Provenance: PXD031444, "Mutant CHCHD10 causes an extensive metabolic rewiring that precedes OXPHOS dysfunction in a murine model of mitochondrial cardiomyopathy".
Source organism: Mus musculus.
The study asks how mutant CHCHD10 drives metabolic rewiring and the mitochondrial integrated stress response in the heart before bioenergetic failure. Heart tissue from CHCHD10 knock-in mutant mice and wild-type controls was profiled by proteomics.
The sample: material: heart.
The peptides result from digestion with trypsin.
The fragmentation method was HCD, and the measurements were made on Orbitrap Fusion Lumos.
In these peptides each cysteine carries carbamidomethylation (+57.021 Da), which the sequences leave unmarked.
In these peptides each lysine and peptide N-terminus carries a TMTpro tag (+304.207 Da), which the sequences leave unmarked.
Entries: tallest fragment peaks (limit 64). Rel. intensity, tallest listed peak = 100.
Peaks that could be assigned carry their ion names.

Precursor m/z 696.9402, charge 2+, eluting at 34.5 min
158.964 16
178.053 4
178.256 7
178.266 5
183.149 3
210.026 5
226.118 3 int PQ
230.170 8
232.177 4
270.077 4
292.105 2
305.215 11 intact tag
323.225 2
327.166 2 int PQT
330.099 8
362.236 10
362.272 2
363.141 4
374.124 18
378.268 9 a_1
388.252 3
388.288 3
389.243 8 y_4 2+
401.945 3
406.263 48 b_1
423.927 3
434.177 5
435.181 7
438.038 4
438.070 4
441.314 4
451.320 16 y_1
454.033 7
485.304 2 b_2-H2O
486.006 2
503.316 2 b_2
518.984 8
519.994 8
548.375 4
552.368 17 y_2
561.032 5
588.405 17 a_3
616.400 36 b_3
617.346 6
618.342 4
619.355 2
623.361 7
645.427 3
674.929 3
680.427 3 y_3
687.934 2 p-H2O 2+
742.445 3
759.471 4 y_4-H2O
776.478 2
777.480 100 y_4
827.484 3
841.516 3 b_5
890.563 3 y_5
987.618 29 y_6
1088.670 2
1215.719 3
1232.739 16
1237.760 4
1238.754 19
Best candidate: TPIPQTK
Chance of being right: 99%
Molecular formula: C51[13C]14H111N11[15N]4O17
Precursor error: +1.8 ppm
Bond coverage: 6 of 6
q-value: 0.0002
Protein's organism: Mus musculus
Residues the ladder does not order: none